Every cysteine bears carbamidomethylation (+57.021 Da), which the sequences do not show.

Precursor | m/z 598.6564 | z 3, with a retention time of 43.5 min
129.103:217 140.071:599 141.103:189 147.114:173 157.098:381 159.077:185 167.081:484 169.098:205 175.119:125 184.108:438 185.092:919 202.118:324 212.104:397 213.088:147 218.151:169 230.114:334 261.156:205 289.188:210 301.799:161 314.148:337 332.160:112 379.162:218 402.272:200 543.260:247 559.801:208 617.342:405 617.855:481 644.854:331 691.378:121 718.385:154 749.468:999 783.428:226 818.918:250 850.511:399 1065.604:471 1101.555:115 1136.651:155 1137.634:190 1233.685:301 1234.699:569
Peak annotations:
  129.10 y1-H2O
  147.11 y1
  202.12 a2
  212.10 b2-H2O
  213.09 b2-NH3
  218.15 y2
  230.11 b2
  289.19 y3
  314.15 int. PSF-H2O
  332.16 int. PSF
  402.27 y4
  543.26 b5-H2O
  617.34 y12 2+
  749.47 y7
  850.51 y8
  1065.60 y10
  1136.65 y11
  1233.69 y12
Assignment: QTPSFPASQTPHILAAK, probability 99%
Mods: none; Chemical formula: C81H128N22O24; Mass error: +0.1 ppm; Matched intensity: 45%; Backbone bonds with an ion: 10 of 16; Organism: Sordaria macrospora; Stretches of unproven order: Q1-T2, P3-F5, S8-Q9, P11-I13

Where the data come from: The sample was obtained from Sordaria macrospora. Proteins were subjected to digestion with trypsin.